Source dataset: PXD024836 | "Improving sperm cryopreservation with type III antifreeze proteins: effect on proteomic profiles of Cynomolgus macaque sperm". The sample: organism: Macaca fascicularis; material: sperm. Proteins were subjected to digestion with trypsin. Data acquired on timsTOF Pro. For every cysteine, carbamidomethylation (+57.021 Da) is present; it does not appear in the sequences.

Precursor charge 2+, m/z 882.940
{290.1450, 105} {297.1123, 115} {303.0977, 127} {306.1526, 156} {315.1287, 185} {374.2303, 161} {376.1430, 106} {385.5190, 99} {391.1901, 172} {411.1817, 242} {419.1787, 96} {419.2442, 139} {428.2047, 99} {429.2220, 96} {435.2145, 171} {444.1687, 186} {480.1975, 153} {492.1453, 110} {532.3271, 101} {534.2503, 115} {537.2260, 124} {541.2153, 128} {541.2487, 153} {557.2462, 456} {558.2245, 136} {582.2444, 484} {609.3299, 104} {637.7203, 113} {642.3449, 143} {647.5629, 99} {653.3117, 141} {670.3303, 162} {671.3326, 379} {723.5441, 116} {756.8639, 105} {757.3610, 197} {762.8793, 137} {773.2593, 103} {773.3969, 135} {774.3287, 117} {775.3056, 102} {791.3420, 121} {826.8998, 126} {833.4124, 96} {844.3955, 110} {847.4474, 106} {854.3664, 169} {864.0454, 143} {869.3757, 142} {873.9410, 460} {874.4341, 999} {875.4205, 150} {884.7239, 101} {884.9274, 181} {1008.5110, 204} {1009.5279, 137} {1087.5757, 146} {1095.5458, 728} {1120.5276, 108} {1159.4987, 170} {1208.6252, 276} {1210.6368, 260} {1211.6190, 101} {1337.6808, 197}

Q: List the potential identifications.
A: QDALELSSFQNIIMR
Probability correct: 99%

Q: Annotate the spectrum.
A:
y2: 306.1526
y3: 419.2442
y4: 532.3271
y8: 1008.5110
y9: 1095.5458
y10: 1208.6252
y11: 1337.6808
b3: 315.1287
b4: 428.2047
b5: 557.2462
b6: 670.3303
b7: 757.3610
b8: 844.3955
b3-H2O: 297.1123
b4-NH3: 411.1817
b6-NH3: 653.3117
p-H2O²⁺: 873.9410
p-NH3²⁺: 874.4341
LSSF internal: 435.2145

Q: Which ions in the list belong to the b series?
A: b3, b4, b5, b6, b7 and b8.